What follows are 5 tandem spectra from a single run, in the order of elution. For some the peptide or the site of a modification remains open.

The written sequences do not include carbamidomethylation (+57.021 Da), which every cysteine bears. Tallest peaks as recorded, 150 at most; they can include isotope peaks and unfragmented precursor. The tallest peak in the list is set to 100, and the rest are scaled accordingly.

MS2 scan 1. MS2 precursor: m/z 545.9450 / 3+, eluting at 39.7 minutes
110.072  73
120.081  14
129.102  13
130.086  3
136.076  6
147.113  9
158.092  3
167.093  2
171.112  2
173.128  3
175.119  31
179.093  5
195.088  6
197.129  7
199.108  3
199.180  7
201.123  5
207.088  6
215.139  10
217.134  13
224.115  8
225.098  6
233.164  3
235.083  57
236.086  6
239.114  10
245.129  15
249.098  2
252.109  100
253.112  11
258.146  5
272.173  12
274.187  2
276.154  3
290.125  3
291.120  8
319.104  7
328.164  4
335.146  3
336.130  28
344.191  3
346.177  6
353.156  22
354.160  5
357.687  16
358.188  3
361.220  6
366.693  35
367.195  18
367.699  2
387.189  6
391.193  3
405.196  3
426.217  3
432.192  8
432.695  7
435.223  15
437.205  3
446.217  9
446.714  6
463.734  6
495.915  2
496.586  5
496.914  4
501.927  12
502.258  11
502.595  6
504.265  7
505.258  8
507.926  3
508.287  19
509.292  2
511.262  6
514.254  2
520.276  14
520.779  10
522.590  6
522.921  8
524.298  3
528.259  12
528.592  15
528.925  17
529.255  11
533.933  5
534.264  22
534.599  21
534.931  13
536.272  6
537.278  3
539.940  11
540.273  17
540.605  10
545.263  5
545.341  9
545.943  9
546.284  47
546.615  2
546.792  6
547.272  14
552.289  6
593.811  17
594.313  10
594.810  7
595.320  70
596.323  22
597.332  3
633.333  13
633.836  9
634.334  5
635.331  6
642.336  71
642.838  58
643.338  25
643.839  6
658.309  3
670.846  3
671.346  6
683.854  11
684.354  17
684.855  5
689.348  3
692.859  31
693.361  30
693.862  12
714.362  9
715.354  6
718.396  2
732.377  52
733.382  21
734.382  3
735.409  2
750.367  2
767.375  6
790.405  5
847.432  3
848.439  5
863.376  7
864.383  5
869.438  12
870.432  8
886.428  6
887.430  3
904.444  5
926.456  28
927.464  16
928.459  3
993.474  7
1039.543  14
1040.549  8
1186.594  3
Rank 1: NHTPFLGHHSFSVR
Estimated confidence: high, 99%
Protein: Epithelial sodium channel subunit delta (SCNN1D, P51172)
Position in protein: 497-510
Interpreted peaks: 110.07 H immonium, 120.08 F immonium, 158.09 y1-NH3, 167.09 internal GH-CO, 171.11 internal LG, 175.12 y1, 195.09 internal GH, 199.11 internal TP, 207.09 internal HS-H2O, 217.13 internal PF-CO, 224.12 a2, 225.10 internal HS, 235.08 b2-NH3, 236.09 b2-NH3 M+1, 239.11 internal HT, 245.13 internal PF, 252.11 b2, 253.11 b2 M+1, 274.19 y2, 328.16 internal TPF-H2O, 335.15 b3-H2O, 336.13 b3-NH3, 344.19 y3-NH3, 346.18 internal TPF, 353.16 b3, 354.16 b3 M+1, 357.69 y6-H2O++, 358.19 y6-H2O++ M+1, 361.22 y3, 366.69 y6++, 367.20 y6++ M+1, 367.70 y6++ M+2, 426.22 y7-H2O++, 435.22 y7++, 463.73 y8++, 507.93 y13+++, 508.29 y4, 509.29 y4 M+1, 520.28 y9++, 520.78 y9++ M+1, 539.94 parent-H2O+++, 540.27 parent-NH3+++, 540.61 parent-NH3+++ M+1, 545.94 parent+++, 552.29 internal PFLGH, 593.81 y10++, 594.31 y10++ M+1, 594.81 y10++ M+2, 595.32 y5, 596.32 y5 M+1, 633.33 y11-H2O++, 633.84 y11-H2O++ M+1, 634.33 y11-H2O++ M+2, 642.34 y11++, 642.84 y11++ M+1, 643.34 y11++ M+2, 643.84 y11++ M+3, 683.85 y12-H2O++, 684.35 y12-NH3++, 684.86 y12-NH3++ M+1, 689.35 internal PFLGHH, 692.86 y12++, 693.36 y12++ M+1, 693.86 y12++ M+2, 714.36 y6-H2O, 715.35 y6-NH3, 732.38 y6, 733.38 y6 M+1, 734.38 y6 M+2, 869.44 y7, 886.43 b8-H2O, 887.43 b8-H2O M+1, 904.44 b8, 926.46 y8, 927.46 y8 M+1, 928.46 y8 M+2, 1039.54 y9, 1040.55 y9 M+1

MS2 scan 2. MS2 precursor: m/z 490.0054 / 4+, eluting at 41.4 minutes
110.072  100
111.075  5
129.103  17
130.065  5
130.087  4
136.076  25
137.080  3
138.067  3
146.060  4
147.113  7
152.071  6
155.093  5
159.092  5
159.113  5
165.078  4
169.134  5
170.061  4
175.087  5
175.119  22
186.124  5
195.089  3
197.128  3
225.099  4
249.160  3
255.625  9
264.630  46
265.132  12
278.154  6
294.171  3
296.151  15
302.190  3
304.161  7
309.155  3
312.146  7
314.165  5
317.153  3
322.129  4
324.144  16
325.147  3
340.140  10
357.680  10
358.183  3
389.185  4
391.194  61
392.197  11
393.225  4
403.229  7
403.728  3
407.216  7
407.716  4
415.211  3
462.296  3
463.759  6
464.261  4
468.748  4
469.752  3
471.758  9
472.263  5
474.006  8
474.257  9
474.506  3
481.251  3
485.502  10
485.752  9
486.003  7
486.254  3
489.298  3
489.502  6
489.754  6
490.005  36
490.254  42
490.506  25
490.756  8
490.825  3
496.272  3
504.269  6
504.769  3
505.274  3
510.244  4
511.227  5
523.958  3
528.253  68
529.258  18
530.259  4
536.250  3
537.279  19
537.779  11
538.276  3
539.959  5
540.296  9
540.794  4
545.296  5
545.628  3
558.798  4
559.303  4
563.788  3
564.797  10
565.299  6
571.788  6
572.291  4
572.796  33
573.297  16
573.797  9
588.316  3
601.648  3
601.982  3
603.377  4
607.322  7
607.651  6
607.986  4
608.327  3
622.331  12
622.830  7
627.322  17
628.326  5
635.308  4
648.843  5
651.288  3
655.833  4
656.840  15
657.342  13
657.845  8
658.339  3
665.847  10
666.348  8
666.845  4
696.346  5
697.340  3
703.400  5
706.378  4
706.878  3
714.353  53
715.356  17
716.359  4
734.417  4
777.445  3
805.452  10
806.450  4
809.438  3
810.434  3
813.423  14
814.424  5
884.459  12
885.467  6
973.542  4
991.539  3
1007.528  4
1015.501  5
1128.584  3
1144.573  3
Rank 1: HW(+15.99)HRPVLMAVSVHSER
Estimated confidence: medium, 80%
Next best: H(+15.99)WHRPVLMAVSVHSER - very low, 10%; HWH(+15.99)RPVLMAVSVHSER - very low, 5%
These differ only in where the modification sits.
Protein: Epithelial sodium channel subunit delta (SCNN1D, P51172)
Position in protein: 274-289
Interpreted peaks for the leading candidate: 110.07 H immonium, 111.08 H immonium M+1, 159.09 W immonium, 169.13 internal PV-CO, 175.12 y1, 197.13 internal PV, 225.10 internal HS, 255.63 y4-H2O++, 264.63 y4++, 265.13 y4++ M+1, 304.16 y2, 312.15 a2, 314.17 y5++, 317.15 b4++, 322.13 b2-H2O, 340.14 b2, 357.68 y6++, 358.18 y6++ M+1, 389.19 internal MAVS, 391.19 y3, 392.20 y3 M+1, 407.22 y7++, 407.72 y7++ M+1, 415.21 b6++, 471.76 b7++, 472.26 b7++ M+1, 485.50 parent-H2O++++, 485.75 parent-NH3++++, 486.00 parent-NH3++++ M+1, 486.25 parent-NH3++++ M+2, 490.01 parent++++, 490.25 parent++++ M+1, 490.51 parent++++ M+2, 490.76 parent++++ M+3, 510.24 y4-H2O, 511.23 y4-NH3, 528.25 y4, 529.26 y4 M+1, 530.26 y4 M+2, 537.28 b8++, 537.78 b8++ M+1, 538.28 b8++ M+2, 539.96 y14+++, 540.30 y14+++ M+1, 563.79 b9-H2O++, 564.80 y10++, 565.30 y10++ M+1, 572.80 b9++, 573.30 b9++ M+1, 573.80 b9++ M+2, 607.32 y15+++, 607.65 y15+++ M+1, 607.99 y15+++ M+2, 622.33 b10++, 622.83 b10++ M+1, 627.32 y5, 628.33 y5 M+1, 656.84 b11-H2O++, 657.34 b11-H2O++ M+1, 657.85 b11-H2O++ M+2, 665.85 b11++, 666.35 b11++ M+1, 666.85 b11++ M+2, 696.35 y6-H2O, 706.38 b12-H2O++, 706.88 b12-H2O++ M+1, 714.35 y6, 715.36 y6 M+1, 716.36 y6 M+2, 809.44 y14++, 813.42 y7, 814.42 y7 M+1, 884.46 y8, 885.47 y8 M+1, 1015.50 y9, 1128.58 y10

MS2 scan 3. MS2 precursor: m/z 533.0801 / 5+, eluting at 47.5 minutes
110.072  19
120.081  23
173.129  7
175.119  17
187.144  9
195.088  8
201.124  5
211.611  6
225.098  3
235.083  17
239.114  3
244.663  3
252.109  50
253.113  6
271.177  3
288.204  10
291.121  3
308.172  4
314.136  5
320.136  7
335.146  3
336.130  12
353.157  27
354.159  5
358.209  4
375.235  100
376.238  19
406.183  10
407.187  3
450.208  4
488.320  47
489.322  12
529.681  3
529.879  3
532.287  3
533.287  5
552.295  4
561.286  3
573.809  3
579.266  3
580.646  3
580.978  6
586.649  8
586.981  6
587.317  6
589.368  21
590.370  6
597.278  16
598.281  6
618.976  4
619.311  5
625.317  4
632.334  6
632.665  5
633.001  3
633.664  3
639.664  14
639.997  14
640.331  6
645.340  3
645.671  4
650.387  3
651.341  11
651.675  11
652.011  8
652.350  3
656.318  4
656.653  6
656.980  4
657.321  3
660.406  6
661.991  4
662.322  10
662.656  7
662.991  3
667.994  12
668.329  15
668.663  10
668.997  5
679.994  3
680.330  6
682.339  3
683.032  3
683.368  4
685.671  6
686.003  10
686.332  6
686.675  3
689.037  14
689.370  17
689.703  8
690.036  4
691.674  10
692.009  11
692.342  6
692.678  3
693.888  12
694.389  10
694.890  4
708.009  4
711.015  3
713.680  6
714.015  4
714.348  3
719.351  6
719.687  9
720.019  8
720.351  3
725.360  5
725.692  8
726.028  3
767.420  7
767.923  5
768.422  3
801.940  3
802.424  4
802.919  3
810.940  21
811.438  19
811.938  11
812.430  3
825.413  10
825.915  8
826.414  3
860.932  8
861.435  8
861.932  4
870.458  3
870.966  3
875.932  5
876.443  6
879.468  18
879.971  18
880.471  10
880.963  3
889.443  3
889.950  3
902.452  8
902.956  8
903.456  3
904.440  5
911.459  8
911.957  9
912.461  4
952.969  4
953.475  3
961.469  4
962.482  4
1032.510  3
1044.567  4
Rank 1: NHTPFLGHHSFSVRPGTEATISIR
Estimated confidence: high, 99%
Protein: Epithelial sodium channel subunit delta (SCNN1D, P51172)
Position in protein: 497-520
Interpreted peaks: 110.07 H immonium, 120.08 F immonium, 173.13 internal IS-CO, 175.12 y1, 195.09 internal GH, 201.12 internal IS, 225.10 internal HS, 235.08 b2-NH3, 239.11 internal HT, 244.66 y4++, 252.11 b2, 253.11 b2 M+1, 271.18 y2-NH3, 288.20 y2, 308.17 internal LGH, 335.15 b3-H2O, 336.13 b3-NH3, 353.16 b3, 354.16 b3 M+1, 358.21 y3-NH3, 375.24 y3, 376.24 y3 M+1, 450.21 b4, 488.32 y4, 489.32 y4 M+1, 552.30 internal PFLGH, 579.27 b5-H2O, 586.65 y16+++, 586.98 y16+++ M+1, 587.32 y16+++ M+2, 589.37 y5, 590.37 y5 M+1, 597.28 b5, 598.28 b5 M+1, 632.33 y17+++, 632.67 y17+++ M+1, 633.00 y17+++ M+2, 651.34 y18+++, 651.68 y18+++ M+1, 652.01 y18+++ M+2, 652.35 y18+++ M+3, 660.41 y6, 667.99 b18+++, 668.33 b18+++ M+1, 668.66 b18+++ M+2, 669.00 b18+++ M+3, 689.04 y19+++, 689.37 y19+++ M+1, 689.70 y19+++ M+2, 690.04 y19+++ M+3, 691.67 b19+++, 692.01 b19+++ M+1, 692.34 b19+++ M+2, 692.68 b19+++ M+3, 693.89 y13++, 694.39 y13++ M+1, 694.89 y13++ M+2, 725.36 b20+++, 725.69 b20+++ M+1, 726.03 b20+++ M+2, 767.42 y14++, 767.92 y14++ M+1, 768.42 y14++ M+2, 801.94 y15-H2O++, 802.42 y15-NH3++, 802.92 y15-NH3++ M+1, 810.94 y15++, 811.44 y15++ M+1, 811.94 y15++ M+2, 870.46 y16-H2O++, 870.97 y16-H2O++ M+1, 876.44 a8, 879.47 y16++, 879.97 y16++ M+1, 880.47 y16++ M+2, 904.44 b8, 1044.57 y10

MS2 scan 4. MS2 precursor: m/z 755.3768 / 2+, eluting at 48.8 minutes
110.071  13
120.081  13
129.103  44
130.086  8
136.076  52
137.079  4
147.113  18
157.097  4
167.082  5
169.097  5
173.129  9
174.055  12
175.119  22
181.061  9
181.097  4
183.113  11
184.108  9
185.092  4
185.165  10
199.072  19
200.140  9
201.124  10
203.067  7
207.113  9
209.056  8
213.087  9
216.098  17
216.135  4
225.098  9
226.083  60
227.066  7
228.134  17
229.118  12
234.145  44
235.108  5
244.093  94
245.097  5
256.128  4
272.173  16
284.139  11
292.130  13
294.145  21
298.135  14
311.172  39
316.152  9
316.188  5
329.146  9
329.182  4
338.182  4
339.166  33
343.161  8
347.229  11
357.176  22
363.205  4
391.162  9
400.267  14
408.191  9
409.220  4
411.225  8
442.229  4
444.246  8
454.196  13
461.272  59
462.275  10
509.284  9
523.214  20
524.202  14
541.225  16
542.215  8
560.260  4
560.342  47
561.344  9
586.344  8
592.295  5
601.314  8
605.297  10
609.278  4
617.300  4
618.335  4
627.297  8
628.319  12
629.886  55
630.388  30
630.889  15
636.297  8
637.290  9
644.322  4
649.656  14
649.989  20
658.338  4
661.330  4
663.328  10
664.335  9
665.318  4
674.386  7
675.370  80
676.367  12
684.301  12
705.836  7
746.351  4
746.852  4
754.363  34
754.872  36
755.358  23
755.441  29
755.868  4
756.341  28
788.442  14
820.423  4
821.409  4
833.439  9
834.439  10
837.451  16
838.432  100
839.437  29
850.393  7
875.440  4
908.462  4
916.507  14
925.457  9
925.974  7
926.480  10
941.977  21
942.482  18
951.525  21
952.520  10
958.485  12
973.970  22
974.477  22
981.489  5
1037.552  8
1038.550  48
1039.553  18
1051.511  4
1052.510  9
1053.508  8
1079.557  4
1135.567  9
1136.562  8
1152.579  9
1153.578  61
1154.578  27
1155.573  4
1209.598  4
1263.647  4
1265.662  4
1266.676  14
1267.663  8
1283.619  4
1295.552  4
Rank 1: ENIDSLYN(+0.98)VNLSK
Estimated confidence: high, 99%
Protein: Epithelial sodium channel subunit delta (SCNN1D, P51172)
Position in protein: 321-333
Interpreted peaks: 129.10 y1-H2O, 130.09 y1-NH3, 136.08 Y immonium, 137.08 Y immonium M+1, 147.11 y1, 173.13 internal SL-CO, 183.11 internal SL-H2O, 200.14 internal NI-CO, 201.12 internal SL, 203.07 internal DS, 216.10 a2, 216.14 y2-H2O, 226.08 b2-H2O, 227.07 b2-NH3, 228.13 internal NI, 229.12 internal ID, 234.15 y2, 244.09 b2, 245.10 b2 M+1, 316.15 internal IDS, 329.15 internal N(+0.98)VN, 329.18 a3, 339.17 b3-H2O, 343.16 internal NID, 347.23 y3, 357.18 b3, 442.23 internal N(+0.98)VNL, 444.25 y4-NH3, 454.20 b4-H2O, 461.27 y4, 462.28 y4 M+1, 541.23 b5-H2O, 542.22 b5-NH3, 560.34 y5, 561.34 y5 M+1, 658.34 y6-NH3, 675.37 y6, 820.42 y7-H2O, 821.41 y7-NH3, 838.43 y7, 839.44 y7 M+1, 951.53 y8, 952.52 y8 M+1, 1038.55 y9, 1039.55 y9 M+1, 1135.57 y10-H2O, 1136.56 y10-H2O M+1, 1153.58 y10, 1154.58 y10 M+1, 1155.57 y10 M+2

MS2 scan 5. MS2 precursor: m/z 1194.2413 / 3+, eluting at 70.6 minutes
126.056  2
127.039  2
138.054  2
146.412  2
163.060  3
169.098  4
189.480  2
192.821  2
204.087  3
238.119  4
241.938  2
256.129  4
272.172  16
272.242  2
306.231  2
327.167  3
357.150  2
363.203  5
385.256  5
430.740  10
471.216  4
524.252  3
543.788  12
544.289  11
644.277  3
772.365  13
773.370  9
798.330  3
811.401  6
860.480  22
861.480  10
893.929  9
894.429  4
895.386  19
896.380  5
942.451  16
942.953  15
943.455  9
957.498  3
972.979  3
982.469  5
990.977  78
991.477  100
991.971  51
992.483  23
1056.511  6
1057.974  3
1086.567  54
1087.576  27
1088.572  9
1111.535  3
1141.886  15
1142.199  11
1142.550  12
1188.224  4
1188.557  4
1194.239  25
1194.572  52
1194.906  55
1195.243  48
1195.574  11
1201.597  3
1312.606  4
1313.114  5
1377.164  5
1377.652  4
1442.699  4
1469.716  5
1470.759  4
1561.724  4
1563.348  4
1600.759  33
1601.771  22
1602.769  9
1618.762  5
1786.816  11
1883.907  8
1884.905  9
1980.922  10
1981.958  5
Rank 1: ASPASGASSIKPEASQMPPPAGGTSDDPEPSGPHLPR
Estimated confidence: fairly high, 90%
Protein: Epithelial sodium channel subunit delta (SCNN1D, P51172)
Position in protein: 739-775
Interpreted peaks: 169.10 internal PA, 238.12 b3-H2O, 256.13 b3, 272.17 y2, 327.17 b4, 363.20 internal PPPA, 385.26 y3, 430.74 y8++, 471.22 b6, 524.25 b7-H2O, 543.79 y10++, 544.29 y10++ M+1, 772.37 y15-H2O++, 811.40 b10-H2O, 860.48 y8, 861.48 y8 M+1, 893.93 y18++, 894.43 y18++ M+1, 942.45 y19++, 942.95 y19++ M+1, 943.46 y19++ M+2, 957.50 b11, 972.98 b21-H2O++, 982.47 y20-NH3++, 990.98 y20++, 991.48 y20++ M+1, 991.97 y20++ M+2, 1056.51 y21++, 1086.57 y10, 1087.58 y10 M+1, 1088.57 y10 M+2, 1111.54 y22-H2O++, 1188.22 parent-H2O+++, 1188.56 parent-H2O+++ M+1, 1194.24 parent+++, 1194.57 parent+++ M+1, 1194.91 parent+++ M+2, 1195.24 parent+++ M+3, 1201.60 y11, 1312.61 y26++, 1313.11 y26++ M+1, 1469.72 b16, 1561.72 y15, 1600.76 b17, 1601.77 b17 M+1, 1602.77 b17 M+2, 1618.76 y16, 1786.82 y18, 1883.91 y19, 1884.91 y19 M+1, 1980.92 y20

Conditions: Species sampled: Homo sapiens. Digestion of the proteins employed trypsin. Precursor fragmentation: HCD.